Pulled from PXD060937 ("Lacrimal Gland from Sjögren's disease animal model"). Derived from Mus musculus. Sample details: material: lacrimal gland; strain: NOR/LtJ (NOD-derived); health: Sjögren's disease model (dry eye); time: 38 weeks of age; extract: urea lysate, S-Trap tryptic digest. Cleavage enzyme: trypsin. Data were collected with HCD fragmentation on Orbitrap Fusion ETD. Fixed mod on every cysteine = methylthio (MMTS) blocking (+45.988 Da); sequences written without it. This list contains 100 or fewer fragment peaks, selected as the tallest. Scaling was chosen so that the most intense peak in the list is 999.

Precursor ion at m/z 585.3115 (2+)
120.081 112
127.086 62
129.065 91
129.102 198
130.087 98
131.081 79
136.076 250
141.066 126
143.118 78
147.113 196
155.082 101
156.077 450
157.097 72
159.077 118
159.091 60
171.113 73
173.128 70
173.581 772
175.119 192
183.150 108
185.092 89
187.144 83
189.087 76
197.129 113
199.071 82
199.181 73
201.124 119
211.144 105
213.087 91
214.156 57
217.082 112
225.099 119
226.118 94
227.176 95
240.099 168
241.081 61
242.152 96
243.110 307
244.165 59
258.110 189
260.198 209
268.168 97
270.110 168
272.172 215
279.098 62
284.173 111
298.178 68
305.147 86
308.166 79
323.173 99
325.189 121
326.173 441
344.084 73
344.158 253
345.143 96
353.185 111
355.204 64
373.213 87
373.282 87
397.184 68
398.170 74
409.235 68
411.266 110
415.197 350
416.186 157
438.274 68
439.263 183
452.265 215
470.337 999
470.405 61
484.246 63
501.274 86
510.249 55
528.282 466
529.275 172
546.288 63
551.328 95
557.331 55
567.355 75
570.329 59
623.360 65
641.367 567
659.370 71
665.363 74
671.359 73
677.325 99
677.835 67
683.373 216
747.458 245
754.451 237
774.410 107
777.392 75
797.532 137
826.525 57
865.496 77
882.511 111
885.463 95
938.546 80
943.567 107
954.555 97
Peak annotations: 131.081 (a2), 141.066 (b2-H2O), 156.077 (y1), 159.077 (b2), 225.099 (y2-H2O), 243.110 (y2), 270.110 (b3-H2O), 344.158 (y3), 345.143 (int. SEQ), 373.213 (int. LATS), 397.184 (y4-H2O), 398.170 (b4-H2O), 415.197 (y4), 416.186 (b4), 528.282 (y5), 623.360 (y6-H2O), 641.367 (y6), 754.451 (y7), 882.511 (y8)
Candidate peptides:
1) ASEQILLATSH (confidence 99%)
Formula: C50H84N14O18 | Theoretical neutral mass: 1168.6088 Da | Intensity explained: 27% | Bonds covered: 9 of 10 | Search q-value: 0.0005 | Protein match: Lactoperoxidase (Lpo, Q5SW46) | Residues: 371-381 | Precursor neutral mass: 1168.608 Da | Residues whose order the peaks leave open: A1-S2